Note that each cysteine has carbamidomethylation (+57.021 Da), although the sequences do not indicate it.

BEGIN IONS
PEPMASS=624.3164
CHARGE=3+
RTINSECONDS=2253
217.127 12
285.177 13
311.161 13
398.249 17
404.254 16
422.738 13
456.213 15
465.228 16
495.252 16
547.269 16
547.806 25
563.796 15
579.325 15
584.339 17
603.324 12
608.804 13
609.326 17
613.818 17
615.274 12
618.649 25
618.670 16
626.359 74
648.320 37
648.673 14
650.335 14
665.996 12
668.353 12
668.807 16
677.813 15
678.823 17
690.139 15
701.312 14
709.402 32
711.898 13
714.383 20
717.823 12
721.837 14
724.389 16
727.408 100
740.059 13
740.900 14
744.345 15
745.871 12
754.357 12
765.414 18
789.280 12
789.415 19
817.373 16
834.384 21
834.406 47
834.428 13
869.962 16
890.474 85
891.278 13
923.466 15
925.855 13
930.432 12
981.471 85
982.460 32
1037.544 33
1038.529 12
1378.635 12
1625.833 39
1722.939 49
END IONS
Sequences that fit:
1. RQIIDTYFWDEKEK (0.99)
Modifications: none | Elemental formula: C86H127N21O26 | Error: +0.7 ppm | Intensity explained: 42% | Backbone bonds with an ion: 7 of 13 | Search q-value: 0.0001 | Precursor neutral mass: 1869.927 Da | Order taken from the database: R1-I3, I4-D5, D10-E11, K12-K14
Fragment assignments:
398.249 b3
404.254 y3
609.326 b5-NH3
618.649 p-NH3^3
626.359 b5
648.320 y5
709.402 b6-H2O
727.408 b6
817.373 y6-NH3
834.406 y6
890.474 b7
981.471 y7
1037.544 b8

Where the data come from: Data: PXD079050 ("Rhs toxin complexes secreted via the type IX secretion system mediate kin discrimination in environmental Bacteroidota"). The sample comes from Chryseobacterium nematophagum. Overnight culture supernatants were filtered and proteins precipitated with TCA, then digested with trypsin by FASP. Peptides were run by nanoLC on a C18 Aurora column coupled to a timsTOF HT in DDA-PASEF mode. Cleavage enzyme: trypsin. Spectra were acquired on timsTOF HT.